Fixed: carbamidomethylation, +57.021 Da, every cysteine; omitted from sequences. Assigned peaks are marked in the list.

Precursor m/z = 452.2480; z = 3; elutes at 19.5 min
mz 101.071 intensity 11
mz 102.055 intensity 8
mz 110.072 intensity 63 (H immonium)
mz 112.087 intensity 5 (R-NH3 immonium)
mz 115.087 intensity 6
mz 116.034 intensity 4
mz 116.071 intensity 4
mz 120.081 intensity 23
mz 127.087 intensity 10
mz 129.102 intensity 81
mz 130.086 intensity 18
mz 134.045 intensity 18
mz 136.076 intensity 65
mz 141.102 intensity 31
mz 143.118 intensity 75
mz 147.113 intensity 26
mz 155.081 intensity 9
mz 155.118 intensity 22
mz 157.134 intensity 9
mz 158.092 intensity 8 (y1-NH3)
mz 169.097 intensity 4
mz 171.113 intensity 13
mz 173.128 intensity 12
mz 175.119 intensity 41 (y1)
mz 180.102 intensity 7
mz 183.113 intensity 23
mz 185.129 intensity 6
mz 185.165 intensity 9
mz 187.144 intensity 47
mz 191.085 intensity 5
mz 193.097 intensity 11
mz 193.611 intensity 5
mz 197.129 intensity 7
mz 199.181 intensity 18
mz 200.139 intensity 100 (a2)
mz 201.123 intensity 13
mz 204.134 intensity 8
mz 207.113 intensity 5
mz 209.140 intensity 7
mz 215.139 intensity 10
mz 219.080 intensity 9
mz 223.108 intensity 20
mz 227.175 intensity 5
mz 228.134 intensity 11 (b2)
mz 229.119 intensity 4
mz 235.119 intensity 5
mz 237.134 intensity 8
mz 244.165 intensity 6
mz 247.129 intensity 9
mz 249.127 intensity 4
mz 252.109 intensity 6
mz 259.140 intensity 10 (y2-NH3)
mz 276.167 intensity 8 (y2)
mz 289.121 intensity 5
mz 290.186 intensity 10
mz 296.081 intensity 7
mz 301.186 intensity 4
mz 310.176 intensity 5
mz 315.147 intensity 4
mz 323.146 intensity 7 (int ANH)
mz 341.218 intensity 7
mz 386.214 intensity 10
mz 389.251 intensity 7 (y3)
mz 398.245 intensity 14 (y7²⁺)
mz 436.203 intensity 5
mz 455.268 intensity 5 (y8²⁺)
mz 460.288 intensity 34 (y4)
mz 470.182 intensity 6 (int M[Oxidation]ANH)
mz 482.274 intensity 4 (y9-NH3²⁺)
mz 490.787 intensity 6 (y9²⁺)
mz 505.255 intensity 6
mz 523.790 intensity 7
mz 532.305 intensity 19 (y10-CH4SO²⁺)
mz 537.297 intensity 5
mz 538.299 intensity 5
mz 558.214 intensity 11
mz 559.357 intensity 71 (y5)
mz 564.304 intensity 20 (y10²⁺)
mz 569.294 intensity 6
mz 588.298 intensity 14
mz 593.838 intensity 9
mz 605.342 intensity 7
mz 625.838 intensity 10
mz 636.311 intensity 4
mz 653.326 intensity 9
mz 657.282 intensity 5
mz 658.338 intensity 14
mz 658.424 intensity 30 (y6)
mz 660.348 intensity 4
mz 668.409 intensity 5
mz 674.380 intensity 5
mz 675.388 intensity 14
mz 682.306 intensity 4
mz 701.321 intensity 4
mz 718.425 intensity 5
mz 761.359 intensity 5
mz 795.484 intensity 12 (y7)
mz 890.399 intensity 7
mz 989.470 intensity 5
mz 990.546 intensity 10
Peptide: NIM[Oxidation]ANHVVAITR (confidence 99%)
PTMs: oxidation on M3; Elemental formula: C57H99N19O17S; Calculated mass: 1353.7187 Da; Precursor mass error: +2.6 ppm; Matched intensity: 34%; Bond coverage: 10 of 11; From protein: Methyl-coenzyme M reductase II subunit beta (mrtB, P21111); Residues: 194-205; Taxon: Methanothermobacter thermautotrophicus; Measured neutral mass: 1353.722 Da

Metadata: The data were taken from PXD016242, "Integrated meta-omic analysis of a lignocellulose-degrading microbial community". Sample details: organism: SEM1b microbial consortium (Ruminiclostridium thermocellum, Coprothermobacter proteolyticus, Methanothermobacter thermautotrophicus and others); material: cells from culture; medium: spruce cellulose medium; time: 23 h. The digestion used trypsin. Spectra from Q Exactive, fragmentation method HCD.